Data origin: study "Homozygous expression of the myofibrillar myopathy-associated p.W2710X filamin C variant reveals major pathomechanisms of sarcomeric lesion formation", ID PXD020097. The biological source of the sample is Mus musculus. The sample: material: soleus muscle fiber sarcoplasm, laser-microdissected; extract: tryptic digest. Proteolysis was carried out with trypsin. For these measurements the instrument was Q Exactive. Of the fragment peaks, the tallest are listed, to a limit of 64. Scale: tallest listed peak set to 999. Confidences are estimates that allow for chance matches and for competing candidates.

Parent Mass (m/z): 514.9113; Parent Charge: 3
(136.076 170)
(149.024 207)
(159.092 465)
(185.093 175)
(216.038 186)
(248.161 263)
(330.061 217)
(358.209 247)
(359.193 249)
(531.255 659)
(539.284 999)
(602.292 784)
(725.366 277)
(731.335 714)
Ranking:
1. (cam)-SRTEAESWYQTK - 0.70
Peaks accounted for: immonium Y (136.076) | immonium W (159.092) | y2+ (248.161) | y3-H2O+ (358.209) | y3-NH3+ (359.193) | b4+ (531.255) | y4+ (539.284) | b5+ (602.292) | y5+ (725.366) | b6+ (731.335)